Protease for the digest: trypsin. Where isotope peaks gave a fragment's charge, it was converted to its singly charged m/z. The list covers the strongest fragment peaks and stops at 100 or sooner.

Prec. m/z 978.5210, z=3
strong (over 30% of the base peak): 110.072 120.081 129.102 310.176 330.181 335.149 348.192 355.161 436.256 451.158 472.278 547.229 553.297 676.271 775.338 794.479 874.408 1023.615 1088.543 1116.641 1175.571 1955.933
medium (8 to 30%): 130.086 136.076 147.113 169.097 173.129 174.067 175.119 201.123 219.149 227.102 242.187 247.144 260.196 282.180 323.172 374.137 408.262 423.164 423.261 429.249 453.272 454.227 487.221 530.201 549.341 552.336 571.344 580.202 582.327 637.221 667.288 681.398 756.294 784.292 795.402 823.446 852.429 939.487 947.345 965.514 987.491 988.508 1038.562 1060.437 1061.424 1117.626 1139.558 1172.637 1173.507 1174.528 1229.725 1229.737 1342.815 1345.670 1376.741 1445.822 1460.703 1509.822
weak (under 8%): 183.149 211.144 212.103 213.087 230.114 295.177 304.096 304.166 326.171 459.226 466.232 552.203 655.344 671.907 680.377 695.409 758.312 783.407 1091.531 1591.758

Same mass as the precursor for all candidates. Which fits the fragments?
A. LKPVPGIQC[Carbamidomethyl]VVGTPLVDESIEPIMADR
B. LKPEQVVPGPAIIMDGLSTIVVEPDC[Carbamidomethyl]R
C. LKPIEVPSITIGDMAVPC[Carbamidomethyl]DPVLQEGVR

Answer: B

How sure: 99%
Assigned peaks:
175.119  y1
335.149  y2
547.229  y4
676.271  y5
775.338  y6
874.408  y7
987.491  y8
1088.543  y9
1175.571  y10
1345.670  y12
1460.703  y13
1591.758  y14
242.187  b2
695.409  b6
794.479  b7
1116.641  b11
1229.725  b12
1342.815  b13
671.907  b13²⁺
823.446  b16²⁺
530.201  y4-NH3
758.312  y6-NH3
965.514  b19-NH3²⁺
282.180  internal PAI
304.096  internal MDG
323.172  internal PGPA
326.171  internal VEP
355.161  internal PEQ
429.249  internal AIIM
436.256  internal PGPAI
454.227  internal PEQV
549.341  internal PGPAII
553.297  internal PEQVV